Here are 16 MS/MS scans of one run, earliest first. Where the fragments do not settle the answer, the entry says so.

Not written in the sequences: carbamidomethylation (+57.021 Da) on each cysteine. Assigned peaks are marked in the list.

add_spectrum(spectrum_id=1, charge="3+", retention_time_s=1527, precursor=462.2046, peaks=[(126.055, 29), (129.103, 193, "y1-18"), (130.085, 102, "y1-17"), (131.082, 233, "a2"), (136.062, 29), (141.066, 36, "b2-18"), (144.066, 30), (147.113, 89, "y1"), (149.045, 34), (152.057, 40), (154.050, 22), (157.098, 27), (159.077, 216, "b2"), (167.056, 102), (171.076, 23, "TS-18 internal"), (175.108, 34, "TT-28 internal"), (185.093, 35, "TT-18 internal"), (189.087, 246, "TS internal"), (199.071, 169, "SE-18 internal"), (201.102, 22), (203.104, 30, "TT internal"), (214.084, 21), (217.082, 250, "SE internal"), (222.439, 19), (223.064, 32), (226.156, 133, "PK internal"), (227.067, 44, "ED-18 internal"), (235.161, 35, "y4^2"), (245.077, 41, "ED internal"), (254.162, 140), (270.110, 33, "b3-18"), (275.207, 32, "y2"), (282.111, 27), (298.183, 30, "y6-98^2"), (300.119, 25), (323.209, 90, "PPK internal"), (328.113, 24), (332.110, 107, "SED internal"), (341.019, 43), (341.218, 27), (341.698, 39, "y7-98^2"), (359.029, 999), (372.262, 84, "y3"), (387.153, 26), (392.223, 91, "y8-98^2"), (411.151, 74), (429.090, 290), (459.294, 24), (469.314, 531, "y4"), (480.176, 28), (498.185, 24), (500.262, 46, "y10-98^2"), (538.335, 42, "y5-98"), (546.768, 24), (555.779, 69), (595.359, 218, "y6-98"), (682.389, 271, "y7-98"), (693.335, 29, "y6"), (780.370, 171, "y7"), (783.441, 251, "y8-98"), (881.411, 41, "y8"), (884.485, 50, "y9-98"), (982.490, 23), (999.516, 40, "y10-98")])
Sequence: ASEDTTSGS(+79.97)PPKK
Posterior probability: 99%

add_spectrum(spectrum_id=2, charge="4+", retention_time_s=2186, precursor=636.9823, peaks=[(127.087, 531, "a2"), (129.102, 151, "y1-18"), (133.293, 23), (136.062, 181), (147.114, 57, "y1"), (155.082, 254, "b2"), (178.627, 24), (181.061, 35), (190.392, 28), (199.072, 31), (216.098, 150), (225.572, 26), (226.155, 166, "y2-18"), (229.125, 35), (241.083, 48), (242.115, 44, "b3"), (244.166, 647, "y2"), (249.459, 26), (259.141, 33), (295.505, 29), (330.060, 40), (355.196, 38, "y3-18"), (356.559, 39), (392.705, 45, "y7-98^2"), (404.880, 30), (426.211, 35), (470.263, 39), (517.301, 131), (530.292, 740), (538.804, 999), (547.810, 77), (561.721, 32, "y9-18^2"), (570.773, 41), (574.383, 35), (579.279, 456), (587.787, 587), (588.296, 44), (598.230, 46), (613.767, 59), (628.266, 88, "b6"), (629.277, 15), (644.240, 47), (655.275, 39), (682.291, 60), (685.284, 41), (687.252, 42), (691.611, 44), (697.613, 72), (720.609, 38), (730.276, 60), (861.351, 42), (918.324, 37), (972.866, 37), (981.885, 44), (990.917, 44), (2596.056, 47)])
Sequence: GPSQEEEDNHS(+79.97)DEEDRAS(+79.97)EPK
Posterior probability: 85%

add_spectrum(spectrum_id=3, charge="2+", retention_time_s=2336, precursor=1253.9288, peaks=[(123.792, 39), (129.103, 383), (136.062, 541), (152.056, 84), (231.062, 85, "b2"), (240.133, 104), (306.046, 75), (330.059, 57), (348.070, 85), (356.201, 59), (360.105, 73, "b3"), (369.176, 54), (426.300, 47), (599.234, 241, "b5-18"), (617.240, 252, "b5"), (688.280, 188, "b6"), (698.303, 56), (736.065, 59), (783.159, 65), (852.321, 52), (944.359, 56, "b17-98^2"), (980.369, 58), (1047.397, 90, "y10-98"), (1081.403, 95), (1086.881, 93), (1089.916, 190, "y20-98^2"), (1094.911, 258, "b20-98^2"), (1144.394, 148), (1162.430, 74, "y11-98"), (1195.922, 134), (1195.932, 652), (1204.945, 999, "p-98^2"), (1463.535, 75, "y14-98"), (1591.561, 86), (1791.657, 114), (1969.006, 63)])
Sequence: DDEKEAEEGEDDRDS(+79.97)ANGEDDS
Posterior probability: 90%

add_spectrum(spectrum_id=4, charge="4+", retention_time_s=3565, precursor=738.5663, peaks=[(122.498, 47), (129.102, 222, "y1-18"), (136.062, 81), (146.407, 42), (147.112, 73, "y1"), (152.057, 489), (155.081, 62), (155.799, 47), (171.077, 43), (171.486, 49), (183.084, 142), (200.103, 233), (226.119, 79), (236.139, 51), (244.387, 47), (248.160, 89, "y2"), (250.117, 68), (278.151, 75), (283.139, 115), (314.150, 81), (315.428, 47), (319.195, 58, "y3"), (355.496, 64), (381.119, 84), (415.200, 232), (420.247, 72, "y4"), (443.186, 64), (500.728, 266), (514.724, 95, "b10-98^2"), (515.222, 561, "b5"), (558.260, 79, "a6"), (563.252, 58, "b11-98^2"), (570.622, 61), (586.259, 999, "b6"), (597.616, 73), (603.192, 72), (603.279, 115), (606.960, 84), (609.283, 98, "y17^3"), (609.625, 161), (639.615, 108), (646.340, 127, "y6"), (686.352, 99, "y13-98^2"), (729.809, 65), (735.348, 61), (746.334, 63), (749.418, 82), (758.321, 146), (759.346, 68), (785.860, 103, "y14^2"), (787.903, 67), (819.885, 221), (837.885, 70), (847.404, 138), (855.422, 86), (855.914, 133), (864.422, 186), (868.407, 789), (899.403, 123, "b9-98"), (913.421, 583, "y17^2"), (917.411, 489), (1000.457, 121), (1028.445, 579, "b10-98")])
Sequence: RGEGDAPFS(+79.97)EPGTTSTQRPSS(+79.97)PETATK
Posterior probability: 50%
Could also be: RGEGDAPFS(+79.97)EPGTTS(+79.97)TQRPSSPETATK - 15%; RGEGDAPFS(+79.97)EPGTTSTQRPS(+79.97)SPETATK - 10%; RGEGDAPFS(+79.97)EPGTTST(+79.97)QRPSSPETATK - 10%

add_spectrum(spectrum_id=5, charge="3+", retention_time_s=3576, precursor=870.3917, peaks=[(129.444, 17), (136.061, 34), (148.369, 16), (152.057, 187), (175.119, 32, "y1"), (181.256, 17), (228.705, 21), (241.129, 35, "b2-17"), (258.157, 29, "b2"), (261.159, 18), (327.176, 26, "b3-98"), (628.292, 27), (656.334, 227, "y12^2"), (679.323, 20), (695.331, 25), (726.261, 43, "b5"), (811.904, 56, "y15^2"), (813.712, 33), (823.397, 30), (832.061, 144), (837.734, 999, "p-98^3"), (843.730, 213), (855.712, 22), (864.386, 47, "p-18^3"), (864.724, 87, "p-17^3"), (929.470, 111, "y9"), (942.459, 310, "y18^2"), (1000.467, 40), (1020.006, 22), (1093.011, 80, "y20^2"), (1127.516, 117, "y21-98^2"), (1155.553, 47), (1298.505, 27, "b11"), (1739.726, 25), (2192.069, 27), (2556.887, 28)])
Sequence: TRS(+79.97)WDSSSPVDRPEPEAASPTTR
Posterior probability: 90%

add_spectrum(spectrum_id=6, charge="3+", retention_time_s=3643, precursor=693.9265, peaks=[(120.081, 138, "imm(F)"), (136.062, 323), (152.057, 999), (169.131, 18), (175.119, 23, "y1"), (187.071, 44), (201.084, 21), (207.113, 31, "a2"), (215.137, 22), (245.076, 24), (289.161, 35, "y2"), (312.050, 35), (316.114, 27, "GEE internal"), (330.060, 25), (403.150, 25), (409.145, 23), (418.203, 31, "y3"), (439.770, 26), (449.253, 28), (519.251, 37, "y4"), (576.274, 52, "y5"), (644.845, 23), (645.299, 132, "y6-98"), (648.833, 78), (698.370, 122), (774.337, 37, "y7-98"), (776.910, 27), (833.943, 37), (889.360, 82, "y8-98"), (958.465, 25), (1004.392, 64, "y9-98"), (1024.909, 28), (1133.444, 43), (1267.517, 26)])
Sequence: FSGEEGEIEDDES(+79.97)GTENR
Posterior probability: 99%

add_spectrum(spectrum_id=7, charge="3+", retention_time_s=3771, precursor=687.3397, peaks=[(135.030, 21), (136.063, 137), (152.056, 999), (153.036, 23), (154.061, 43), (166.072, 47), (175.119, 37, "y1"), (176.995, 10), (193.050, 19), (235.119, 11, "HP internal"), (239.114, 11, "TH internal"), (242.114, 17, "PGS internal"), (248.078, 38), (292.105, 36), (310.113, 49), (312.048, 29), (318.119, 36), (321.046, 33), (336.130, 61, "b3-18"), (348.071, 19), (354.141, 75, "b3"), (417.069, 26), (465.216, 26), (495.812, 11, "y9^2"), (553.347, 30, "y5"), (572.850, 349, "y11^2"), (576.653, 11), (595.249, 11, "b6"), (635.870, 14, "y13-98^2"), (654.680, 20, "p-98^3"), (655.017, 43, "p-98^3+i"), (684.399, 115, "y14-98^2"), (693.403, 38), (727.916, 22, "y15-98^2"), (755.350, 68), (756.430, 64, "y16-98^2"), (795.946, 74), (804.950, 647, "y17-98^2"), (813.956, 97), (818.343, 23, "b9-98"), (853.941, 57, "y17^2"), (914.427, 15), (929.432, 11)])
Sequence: DTHPGSPGS(+79.97)PGPALRPLPAR
Posterior probability: 90%

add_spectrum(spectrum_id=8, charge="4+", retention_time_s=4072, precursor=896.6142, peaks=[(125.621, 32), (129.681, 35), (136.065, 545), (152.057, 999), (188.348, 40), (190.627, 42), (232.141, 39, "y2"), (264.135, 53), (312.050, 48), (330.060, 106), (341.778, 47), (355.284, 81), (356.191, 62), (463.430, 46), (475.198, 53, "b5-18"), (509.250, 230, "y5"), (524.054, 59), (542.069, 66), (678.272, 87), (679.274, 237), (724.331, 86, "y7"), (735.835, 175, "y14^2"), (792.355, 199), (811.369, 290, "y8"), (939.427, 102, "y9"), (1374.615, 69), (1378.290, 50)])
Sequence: QGGYSQSNYNS(+79.97)PGSGQNYSGPPSSYQSSQGGYGR
Posterior probability: 15%
Could also be: QGGYSQSNY(+79.97)NSPGSGQNYSGPPSSYQSSQGGYGR - 10%; QGGYSQSNYNSPGSGQNY(+79.97)SGPPSSYQSSQGGYGR - 10%; QGGYS(+79.97)QSNYNSPGSGQNYSGPPSSYQSSQGGYGR - 5%

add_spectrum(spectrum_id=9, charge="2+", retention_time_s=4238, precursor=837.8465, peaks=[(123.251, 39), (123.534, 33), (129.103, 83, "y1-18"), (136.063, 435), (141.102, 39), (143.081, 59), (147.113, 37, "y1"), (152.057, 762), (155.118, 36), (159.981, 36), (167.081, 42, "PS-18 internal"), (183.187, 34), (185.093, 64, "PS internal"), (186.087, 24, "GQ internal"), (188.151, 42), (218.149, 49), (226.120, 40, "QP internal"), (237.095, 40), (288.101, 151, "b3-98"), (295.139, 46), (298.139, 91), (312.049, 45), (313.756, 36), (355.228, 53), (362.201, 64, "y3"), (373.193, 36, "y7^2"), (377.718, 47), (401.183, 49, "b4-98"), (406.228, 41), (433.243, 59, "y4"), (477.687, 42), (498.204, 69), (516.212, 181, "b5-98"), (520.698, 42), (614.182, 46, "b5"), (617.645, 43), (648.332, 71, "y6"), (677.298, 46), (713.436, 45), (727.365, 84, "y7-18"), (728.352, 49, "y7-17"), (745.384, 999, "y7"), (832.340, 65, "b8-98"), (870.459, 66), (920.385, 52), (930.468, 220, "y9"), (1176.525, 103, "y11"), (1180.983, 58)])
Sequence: SMS(+79.97)LDMGQPSQANTK
Posterior probability: 50%
Could also be: S(+79.97)MSLDMGQPSQANTK - 45%

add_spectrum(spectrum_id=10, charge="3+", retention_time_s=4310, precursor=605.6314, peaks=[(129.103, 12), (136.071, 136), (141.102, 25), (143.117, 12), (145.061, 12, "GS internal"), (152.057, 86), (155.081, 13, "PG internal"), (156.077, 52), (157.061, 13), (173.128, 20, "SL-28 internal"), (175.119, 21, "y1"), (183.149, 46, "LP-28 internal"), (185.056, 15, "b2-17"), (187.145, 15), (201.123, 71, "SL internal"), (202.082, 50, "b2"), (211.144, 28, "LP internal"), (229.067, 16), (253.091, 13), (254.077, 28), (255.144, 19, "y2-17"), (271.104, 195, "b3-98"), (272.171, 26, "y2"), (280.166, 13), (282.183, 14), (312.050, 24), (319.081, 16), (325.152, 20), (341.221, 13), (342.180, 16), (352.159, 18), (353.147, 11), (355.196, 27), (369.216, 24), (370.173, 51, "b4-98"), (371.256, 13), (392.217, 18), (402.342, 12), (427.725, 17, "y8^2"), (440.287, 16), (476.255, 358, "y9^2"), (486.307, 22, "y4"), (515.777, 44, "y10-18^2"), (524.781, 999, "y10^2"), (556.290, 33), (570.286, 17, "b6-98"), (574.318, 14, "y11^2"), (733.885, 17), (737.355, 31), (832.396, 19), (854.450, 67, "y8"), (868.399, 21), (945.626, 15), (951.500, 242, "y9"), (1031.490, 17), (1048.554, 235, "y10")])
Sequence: SNS(+79.97)VSLVPPGSSHTLPR
Posterior probability: 70%
Could also be: SNSVS(+79.97)LVPPGSSHTLPR - 30%

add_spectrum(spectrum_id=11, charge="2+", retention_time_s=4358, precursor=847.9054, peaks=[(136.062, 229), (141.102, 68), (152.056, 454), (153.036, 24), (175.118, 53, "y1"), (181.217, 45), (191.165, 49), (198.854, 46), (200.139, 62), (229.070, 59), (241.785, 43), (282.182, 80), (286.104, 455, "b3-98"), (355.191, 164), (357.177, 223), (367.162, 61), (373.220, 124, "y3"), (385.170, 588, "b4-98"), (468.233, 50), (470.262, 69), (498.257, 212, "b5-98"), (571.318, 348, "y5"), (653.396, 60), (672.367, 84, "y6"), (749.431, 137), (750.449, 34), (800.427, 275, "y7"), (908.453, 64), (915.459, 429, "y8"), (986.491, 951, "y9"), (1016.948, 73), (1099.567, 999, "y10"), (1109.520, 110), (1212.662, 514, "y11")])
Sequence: TDS(+79.97)VIIADQTPTPTR
Posterior probability: 55%
Could also be: T(+79.97)DSVIIADQTPTPTR - 45%

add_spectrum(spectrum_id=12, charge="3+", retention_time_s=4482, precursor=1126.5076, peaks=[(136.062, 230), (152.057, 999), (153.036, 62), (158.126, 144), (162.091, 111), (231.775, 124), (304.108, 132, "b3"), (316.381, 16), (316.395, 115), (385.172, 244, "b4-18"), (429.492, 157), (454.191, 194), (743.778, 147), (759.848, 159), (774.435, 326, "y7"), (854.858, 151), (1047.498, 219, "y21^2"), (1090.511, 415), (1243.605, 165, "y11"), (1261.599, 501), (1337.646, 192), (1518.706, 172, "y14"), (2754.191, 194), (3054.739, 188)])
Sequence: ESSVSVTS(+79.97)PSGVSSSTSGGVSSTSNMHGSLLQEK
Posterior probability: 30%
Could also be: ESSVSVTSPS(+79.97)GVSSSTSGGVSSTSNMHGSLLQEK - 5%

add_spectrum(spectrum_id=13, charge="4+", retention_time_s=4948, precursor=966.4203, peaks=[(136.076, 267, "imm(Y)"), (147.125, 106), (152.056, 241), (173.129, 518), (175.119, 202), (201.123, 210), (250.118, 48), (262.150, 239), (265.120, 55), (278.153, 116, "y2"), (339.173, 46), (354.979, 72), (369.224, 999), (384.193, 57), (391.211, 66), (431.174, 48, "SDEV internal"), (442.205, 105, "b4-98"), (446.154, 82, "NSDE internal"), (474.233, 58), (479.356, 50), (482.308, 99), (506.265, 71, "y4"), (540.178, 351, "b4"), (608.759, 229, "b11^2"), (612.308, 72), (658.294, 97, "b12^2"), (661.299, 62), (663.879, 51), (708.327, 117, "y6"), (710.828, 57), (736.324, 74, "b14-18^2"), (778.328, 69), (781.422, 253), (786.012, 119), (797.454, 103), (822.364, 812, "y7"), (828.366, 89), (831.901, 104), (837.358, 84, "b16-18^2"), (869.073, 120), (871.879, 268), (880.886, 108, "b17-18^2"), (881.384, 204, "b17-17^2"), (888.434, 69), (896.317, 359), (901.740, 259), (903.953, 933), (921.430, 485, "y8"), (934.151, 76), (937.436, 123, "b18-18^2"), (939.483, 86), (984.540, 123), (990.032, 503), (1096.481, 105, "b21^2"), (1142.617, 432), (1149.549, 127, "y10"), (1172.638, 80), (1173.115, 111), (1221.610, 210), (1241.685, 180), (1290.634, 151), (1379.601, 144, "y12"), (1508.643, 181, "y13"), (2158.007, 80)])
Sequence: RTS(+79.97)DPSAAVNHVSSTTSLGENYEDDDLVNSDEVMK
Posterior probability: 50%
Could also be: RT(+79.97)SDPSAAVNHVSSTTSLGENYEDDDLVNSDEVMK - 35%

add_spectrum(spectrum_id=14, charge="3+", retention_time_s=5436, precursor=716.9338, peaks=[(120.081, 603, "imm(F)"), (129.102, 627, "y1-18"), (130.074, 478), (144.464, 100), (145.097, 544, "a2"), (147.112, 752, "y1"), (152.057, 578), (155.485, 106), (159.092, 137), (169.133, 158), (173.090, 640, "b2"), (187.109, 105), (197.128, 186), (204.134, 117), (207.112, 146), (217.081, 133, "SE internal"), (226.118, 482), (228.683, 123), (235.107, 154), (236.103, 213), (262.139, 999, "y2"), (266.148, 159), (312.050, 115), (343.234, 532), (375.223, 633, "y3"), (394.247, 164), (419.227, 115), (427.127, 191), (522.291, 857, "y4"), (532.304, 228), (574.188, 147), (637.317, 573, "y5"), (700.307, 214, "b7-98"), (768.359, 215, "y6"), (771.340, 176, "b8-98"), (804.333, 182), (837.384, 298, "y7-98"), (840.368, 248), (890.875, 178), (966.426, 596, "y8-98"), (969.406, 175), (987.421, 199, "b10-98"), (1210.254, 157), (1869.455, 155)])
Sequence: ATSSHFS(+79.97)ASEES(+79.97)MDFLDK
Posterior probability: 40%
Could also be: ATSS(+79.97)HFSASEES(+79.97)MDFLDK - 25%; ATS(+79.97)SHFSASEES(+79.97)MDFLDK - 20%; ATSSHFSAS(+79.97)EES(+79.97)MDFLDK - 10%

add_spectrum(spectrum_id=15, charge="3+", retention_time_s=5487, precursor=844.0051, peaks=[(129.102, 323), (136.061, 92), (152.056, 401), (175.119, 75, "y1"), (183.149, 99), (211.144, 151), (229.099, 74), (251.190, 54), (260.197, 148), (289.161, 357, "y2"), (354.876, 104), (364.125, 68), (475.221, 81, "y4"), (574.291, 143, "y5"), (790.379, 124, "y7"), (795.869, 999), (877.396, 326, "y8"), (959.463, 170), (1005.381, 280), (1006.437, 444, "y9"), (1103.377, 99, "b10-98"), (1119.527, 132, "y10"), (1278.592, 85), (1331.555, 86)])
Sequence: GHDEGS(+79.97)S(+79.97)LEEPLIESSEVADNR
Posterior probability: 90%

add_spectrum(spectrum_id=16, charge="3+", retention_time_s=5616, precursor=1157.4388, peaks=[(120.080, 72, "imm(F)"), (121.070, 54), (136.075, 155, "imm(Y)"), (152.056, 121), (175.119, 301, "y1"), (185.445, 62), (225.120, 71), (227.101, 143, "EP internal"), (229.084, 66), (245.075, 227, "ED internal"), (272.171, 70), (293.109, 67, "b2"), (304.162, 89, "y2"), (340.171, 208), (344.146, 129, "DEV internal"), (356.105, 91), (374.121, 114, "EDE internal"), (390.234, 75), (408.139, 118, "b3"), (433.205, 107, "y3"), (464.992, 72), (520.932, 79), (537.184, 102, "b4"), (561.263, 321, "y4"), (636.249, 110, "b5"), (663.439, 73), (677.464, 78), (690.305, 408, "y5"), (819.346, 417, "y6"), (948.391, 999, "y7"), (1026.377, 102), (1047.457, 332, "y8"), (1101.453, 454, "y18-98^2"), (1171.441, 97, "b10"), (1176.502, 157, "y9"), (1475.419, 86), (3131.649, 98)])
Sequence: YEDEVFGDSEPELDEES(+79.97)EDEVEEEQEER
Posterior probability: 99%

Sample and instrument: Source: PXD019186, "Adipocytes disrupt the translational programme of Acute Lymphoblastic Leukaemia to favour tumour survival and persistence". Biological source: Homo sapiens. The study asks how bone marrow adipocytes change the signalling of acute lymphoblastic leukaemia cells. Nalm-6 cells were co-cultured with 3T3-L1 adipocytes or pre-adipocytes for 24 or 72 h, then profiled by label-free phosphoproteomics. There were two biological replicates per condition, each injected twice. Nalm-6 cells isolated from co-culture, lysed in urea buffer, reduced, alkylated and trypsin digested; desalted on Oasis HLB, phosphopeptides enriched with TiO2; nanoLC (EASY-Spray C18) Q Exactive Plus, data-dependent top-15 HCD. Sample details: strain: Nalm-6; material: leukaemia cells isolated from co-culture; health: acute lymphoblastic leukaemia; medium: RPMI 1640 with 10% FBS; extract: phosphopeptides (TiO2 enrichment). The protein sample was treated with trypsin for digestion.